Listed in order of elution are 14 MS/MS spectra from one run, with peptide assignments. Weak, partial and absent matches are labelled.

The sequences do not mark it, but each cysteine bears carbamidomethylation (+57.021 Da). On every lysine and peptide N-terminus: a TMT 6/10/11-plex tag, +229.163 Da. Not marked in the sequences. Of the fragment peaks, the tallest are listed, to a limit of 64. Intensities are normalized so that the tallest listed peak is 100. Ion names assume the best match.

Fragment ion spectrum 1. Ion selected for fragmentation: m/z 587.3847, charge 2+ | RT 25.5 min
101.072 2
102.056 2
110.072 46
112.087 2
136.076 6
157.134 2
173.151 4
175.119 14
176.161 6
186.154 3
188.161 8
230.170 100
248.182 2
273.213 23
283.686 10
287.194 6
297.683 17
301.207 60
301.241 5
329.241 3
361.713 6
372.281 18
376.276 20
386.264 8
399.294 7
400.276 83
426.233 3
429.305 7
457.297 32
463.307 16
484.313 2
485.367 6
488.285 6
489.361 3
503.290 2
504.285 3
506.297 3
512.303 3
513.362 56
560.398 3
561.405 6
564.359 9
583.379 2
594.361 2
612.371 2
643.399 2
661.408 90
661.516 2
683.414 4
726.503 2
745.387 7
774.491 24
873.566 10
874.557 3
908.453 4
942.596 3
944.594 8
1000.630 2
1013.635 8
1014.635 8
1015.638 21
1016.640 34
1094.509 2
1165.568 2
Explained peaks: [(376.28, "y_1 +K"), (463.31, "y_2 +S"), (564.36, "y_3 +T"), (661.41, "y_4 +P"), (774.49, "y_5 +L"), (873.57, "y_6 +V"), (301.21, "b_1 +A"), (400.28, "b_2 +V"), (513.36, "b_3 +L"), (643.40, "y_4-H2O"), (273.21, "a_1"), (372.28, "a_2"), (485.37, "a_3"), (230.17, "intact tag")]
Hits: {"AVLPTSK": 0.90}

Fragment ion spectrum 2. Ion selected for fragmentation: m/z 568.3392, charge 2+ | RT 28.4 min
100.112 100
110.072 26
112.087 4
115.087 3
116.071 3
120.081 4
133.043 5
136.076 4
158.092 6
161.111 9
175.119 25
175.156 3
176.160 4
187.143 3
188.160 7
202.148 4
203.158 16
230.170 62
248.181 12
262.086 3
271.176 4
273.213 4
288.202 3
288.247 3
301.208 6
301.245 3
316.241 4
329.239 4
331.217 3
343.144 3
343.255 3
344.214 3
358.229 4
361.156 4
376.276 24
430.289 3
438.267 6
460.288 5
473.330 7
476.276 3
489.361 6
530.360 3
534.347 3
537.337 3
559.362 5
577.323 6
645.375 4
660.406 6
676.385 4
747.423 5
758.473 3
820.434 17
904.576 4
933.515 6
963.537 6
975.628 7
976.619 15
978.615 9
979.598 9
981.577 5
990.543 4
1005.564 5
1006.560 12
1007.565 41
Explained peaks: [(175.12, "y_1 +R"), (288.20, "y_2 +L"), (476.28, "y_4 +ST"), (343.26, "b_1 +I"), (660.41, "b_4 +LM(+15.99)G"), (747.42, "b_5 +S"), (158.09, "y_1-NH3"), (271.18, "y_2-NH3"), (112.09, "imm. R-NH3"), (230.17, "intact tag")]
Hits: {"ILM(+15.99)GSTLR": 0.75}

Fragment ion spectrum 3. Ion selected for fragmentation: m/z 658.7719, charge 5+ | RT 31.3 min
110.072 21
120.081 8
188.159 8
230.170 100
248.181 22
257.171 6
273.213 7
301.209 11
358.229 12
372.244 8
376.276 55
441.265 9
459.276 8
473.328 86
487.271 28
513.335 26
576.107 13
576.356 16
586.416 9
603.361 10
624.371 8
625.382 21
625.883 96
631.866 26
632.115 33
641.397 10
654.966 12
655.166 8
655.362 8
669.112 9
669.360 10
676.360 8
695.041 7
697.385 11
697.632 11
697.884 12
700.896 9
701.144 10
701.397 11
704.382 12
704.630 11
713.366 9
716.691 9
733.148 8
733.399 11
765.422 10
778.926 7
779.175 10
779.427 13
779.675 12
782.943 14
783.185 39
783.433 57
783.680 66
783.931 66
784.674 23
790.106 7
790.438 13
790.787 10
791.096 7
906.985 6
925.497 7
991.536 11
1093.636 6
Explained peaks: no ion series assigned
Hits: no reliable match

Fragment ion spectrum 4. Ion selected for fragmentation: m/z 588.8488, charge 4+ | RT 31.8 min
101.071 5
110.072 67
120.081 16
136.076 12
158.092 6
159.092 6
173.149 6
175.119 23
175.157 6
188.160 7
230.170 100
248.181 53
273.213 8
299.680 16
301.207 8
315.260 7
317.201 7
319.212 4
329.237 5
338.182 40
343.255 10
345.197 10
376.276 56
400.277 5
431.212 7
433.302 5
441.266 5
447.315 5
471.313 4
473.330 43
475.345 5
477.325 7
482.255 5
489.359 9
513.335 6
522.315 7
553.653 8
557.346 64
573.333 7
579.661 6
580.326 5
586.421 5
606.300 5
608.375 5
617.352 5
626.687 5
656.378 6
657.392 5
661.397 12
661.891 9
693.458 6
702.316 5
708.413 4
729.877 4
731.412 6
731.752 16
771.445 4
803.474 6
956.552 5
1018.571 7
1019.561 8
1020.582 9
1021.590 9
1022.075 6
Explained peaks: no ion series assigned
Hits: no confident match

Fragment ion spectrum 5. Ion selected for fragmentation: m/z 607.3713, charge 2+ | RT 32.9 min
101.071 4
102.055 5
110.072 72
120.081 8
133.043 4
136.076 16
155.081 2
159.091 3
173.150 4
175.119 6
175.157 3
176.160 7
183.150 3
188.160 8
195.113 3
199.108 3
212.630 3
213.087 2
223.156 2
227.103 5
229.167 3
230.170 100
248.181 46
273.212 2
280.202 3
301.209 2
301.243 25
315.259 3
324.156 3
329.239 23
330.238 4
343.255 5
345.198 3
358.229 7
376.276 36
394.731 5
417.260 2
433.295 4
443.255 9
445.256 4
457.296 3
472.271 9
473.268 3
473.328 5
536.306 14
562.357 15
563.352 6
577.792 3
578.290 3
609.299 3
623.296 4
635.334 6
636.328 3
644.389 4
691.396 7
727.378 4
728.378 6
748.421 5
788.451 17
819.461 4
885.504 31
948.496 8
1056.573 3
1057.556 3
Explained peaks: no ion series assigned
Hits: no reliable match

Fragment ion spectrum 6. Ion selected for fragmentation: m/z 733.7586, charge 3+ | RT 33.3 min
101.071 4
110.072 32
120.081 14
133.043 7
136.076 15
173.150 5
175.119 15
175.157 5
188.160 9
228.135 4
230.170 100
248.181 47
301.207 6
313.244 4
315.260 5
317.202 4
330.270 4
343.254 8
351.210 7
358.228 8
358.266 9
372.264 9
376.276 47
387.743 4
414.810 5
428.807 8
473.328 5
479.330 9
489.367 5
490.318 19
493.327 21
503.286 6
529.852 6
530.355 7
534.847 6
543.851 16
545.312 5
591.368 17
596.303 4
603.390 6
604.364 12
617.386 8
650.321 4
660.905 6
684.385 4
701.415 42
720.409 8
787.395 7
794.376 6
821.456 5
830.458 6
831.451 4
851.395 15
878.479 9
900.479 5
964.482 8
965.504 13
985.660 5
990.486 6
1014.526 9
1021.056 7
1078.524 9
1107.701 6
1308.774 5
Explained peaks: no ion series assigned
Hits: unassigned

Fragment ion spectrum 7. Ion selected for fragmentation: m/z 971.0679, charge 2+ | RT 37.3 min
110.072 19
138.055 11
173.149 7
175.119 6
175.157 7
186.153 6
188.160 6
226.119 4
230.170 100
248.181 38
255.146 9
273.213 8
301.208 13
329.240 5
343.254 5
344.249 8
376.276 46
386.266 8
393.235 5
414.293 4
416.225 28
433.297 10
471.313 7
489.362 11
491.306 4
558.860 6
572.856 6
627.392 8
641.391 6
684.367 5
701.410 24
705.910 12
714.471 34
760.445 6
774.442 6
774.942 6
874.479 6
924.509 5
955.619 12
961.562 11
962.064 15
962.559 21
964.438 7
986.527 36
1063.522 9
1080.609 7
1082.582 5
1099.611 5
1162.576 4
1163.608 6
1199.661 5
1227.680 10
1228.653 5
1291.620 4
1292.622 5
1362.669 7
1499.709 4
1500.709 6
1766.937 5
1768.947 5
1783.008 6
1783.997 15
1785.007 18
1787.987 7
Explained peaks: [(376.28, "y_1 +K"), (489.36, "y_2 +L"), (714.47, "y_4 +PQ"), (955.62, "y_6 +LQ"), (386.27, "b_1 +R"), (986.53, "b_6"), (1099.61, "b_7 +L"), (1227.68, "b_8 +Q"), (684.37, "b_3-NH3"), (1082.58, "b_7-NH3"), (774.44, "b_11-H2O++"), (962.06, "p-H2O++"), (962.56, "p-NH3++"), (230.17, "intact tag"), (774.94, "b_11-H2O++ 13C")]
Hits: {"RWEVADLQPQLK": 0.99}

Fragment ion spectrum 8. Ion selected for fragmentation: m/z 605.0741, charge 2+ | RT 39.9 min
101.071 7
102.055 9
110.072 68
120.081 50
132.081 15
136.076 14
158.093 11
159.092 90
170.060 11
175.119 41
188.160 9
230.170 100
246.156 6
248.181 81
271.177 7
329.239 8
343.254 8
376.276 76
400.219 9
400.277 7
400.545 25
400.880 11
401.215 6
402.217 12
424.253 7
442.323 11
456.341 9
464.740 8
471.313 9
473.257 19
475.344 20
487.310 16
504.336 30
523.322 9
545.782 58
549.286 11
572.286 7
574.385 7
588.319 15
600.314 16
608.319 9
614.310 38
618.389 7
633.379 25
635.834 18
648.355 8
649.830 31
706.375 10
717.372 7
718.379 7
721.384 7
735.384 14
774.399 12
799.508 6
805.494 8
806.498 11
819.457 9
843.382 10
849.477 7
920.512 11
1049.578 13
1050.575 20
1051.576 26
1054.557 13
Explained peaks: no ion series assigned
Hits: no confident match

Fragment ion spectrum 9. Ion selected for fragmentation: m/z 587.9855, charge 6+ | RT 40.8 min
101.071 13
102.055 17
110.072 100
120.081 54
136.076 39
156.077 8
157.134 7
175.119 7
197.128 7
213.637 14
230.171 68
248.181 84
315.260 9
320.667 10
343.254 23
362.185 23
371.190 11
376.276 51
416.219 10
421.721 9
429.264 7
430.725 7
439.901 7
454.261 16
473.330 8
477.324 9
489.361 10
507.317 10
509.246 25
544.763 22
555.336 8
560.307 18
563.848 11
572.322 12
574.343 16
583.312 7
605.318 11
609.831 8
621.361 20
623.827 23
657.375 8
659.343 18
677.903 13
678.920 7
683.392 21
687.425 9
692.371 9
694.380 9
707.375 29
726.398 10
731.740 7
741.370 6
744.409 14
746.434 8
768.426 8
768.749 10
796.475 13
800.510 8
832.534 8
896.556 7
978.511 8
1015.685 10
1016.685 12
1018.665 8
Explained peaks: no ion series assigned
Hits: unidentified

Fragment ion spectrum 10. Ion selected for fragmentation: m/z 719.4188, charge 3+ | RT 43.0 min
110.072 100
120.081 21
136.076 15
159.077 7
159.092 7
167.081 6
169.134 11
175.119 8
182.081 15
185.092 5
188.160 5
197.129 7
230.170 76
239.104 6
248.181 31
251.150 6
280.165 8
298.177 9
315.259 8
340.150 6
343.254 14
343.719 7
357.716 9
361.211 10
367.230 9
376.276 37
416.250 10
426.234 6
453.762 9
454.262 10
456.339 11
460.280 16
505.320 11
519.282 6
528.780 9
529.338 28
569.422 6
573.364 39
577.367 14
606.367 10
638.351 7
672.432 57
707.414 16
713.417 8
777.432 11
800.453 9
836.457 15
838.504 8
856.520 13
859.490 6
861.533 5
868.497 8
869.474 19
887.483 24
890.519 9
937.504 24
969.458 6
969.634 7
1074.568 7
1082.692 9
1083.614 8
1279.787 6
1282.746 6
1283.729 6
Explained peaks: no ion series assigned
Hits: no peptide assigned

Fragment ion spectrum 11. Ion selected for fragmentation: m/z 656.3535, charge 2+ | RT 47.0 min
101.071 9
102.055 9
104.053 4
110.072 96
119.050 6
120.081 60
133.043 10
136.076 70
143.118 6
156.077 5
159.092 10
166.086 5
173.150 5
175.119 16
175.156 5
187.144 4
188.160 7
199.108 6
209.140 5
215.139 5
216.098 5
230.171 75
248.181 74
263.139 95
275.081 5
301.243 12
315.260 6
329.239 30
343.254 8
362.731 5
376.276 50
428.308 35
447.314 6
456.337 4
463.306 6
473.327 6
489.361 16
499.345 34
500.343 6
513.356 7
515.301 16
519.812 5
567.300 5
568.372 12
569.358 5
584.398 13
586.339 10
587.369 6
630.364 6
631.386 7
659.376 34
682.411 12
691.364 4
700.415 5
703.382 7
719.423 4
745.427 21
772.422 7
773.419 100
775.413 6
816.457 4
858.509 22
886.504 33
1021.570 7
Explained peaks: no ion series assigned
Hits: none found

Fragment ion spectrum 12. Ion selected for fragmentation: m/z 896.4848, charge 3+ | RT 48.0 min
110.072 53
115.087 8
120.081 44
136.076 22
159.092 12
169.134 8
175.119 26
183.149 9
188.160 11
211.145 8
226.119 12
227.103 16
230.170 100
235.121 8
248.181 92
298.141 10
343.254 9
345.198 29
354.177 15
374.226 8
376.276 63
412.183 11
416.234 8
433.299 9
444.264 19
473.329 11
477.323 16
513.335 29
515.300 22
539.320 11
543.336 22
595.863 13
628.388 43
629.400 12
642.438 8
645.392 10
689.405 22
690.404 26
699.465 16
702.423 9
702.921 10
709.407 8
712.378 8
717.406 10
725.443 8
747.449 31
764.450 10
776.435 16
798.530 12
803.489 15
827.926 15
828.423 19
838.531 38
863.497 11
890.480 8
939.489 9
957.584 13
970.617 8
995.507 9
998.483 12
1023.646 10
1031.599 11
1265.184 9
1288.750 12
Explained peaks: no ion series assigned
Hits: no peptide assigned

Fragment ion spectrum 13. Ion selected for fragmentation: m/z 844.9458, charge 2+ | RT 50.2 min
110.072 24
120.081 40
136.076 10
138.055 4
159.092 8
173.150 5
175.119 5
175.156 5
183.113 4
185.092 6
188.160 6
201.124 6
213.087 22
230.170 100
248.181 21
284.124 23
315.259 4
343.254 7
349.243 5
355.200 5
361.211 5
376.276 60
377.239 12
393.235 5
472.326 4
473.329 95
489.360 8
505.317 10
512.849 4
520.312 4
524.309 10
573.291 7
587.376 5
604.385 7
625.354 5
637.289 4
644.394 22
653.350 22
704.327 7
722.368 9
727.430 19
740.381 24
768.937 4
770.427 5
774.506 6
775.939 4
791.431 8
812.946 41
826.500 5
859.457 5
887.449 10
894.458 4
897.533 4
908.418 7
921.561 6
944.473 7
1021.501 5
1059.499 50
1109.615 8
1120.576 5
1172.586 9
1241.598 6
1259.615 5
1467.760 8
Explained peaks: [(376.28, "y_1 +K"), (505.32, "y_2 +E"), (604.39, "y_3 +V"), (921.56, "y_6 +FGL"), (361.21, "b_1 +M"), (637.29, "b_3 +M(+15.99)E"), (573.29, "b_3-CH4SO"), (704.33, "b_4-CH4SO"), (908.42, "b_6-CH4SO"), (1021.50, "b_7-CH4SO"), (1120.58, "b_8-CH4SO"), (812.95, "p-CH4SO++"), (120.08, "imm. F"), (230.17, "intact tag")]
Hits: {"MM(+15.99)EMFGLVEK": 0.85, "MMEM(+15.99)FGLVEK": 0.10}

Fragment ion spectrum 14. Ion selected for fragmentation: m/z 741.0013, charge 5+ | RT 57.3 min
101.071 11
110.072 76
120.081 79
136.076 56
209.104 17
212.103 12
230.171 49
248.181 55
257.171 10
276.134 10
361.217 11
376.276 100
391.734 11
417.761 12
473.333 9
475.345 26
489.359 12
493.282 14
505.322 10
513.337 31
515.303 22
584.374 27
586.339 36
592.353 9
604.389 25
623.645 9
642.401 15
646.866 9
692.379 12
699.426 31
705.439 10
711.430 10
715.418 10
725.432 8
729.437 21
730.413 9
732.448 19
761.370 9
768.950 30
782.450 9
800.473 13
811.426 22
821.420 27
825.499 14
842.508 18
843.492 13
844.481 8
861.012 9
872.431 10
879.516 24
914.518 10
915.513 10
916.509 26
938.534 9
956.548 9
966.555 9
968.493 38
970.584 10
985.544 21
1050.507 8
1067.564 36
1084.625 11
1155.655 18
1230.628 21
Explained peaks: no ion series assigned
Hits: unidentified

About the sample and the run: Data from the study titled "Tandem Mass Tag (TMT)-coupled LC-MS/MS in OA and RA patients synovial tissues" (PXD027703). Origin (species): Homo sapiens. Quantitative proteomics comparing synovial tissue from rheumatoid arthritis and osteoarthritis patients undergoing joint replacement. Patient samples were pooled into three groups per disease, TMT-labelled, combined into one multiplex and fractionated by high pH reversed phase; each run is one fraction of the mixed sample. Sample details: run type: fraction series; material: synovial tissue; mixed groups: rheumatoid arthritis pools and osteoarthritis pools; extract: high pH reversed-phase peptide fraction. Proteolysis: trypsin. Fragmentation by HCD; spectra measured on Q Exactive.